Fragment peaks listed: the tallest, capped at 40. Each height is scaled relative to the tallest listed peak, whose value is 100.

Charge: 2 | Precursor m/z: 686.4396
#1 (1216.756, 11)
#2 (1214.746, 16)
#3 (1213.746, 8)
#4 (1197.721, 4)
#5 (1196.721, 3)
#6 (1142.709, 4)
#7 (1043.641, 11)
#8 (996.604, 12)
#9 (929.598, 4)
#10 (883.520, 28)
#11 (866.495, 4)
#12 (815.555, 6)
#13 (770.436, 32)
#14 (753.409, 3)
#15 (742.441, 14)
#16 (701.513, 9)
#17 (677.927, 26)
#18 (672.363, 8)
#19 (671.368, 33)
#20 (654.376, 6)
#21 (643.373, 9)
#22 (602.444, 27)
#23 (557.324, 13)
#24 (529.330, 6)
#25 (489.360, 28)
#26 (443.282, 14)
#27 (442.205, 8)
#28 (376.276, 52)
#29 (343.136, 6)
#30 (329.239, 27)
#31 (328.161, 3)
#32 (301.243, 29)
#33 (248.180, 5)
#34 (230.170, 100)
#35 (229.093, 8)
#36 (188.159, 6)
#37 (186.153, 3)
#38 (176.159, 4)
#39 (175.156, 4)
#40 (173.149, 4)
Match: [+229.1629]-VNNNVLIK[+229.1629]
Certainty: confident
Modified residues: a TMT 6/10/11-plex tag on the N-terminus and a TMT 6/10/11-plex tag on K8
Chemical formula: C56[13C]8H112N14[15N]2O16
Calculated monoisotopic mass: 1370.8651 Da
Precursor mass error: -0.4 ppm
Backbone bonds with an ion: 7 of 7
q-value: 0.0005
Precursor neutral mass: 1370.865 Da
Marked peaks:
#1 (1216.756, 11) "n/a"
#2 (1214.746, 16) "n/a"
#3 (1213.746, 8) "n/a"
#4 (1197.721, 4) "n/a"
#5 (1196.721, 3) "n/a"
#6 (1142.709, 4) "n/a"
#7 (1043.641, 11) "y7"
#8 (996.604, 12) "b7"
#9 (929.598, 4) "y6"
#10 (883.520, 28) "b6"
#11 (866.495, 4) "b6-NH3"
#12 (815.555, 6) "y5"
#13 (770.436, 32) "b5"
#14 (753.409, 3) "b5-NH3"
#15 (742.441, 14) "a5"
#16 (701.513, 9) "y4"
#17 (677.927, 26) "precursor-NH3^2+"
#18 (672.363, 8) "n/a"
#19 (671.368, 33) "b4"
#20 (654.376, 6) "n/a"
#21 (643.373, 9) "a4"
#22 (602.444, 27) "y3"
#23 (557.324, 13) "b3"
#24 (529.330, 6) "a3"
#25 (489.360, 28) "y2"
#26 (443.282, 14) "b2"
#27 (442.205, 8) "int(NNNV)"
#28 (376.276, 52) "y1"
#29 (343.136, 6) "int(NNN)"
#30 (329.239, 27) "b1"
#31 (328.161, 3) "int(NNV)"
#32 (301.243, 29) "a1"
#33 (248.180, 5) "n/a"
#34 (230.170, 100) "cleaved tag"
#35 (229.093, 8) "int(NN)"
#36 (188.159, 6) "n/a"
#37 (186.153, 3) "n/a"
#38 (176.159, 4) "n/a"
#39 (175.156, 4) "n/a"
#40 (173.149, 4) "n/a"

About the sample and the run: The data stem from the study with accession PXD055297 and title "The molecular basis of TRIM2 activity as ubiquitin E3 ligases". The study covers Homo sapiens and Mus musculus. Conditions of this sample: method: TMT isobaric labelling, high pH reversed-phase fractionation, nanoLC-MS/MS DDA; fraction: fraction 3. Digestion protease: trypsin. Dissociation method: HCD.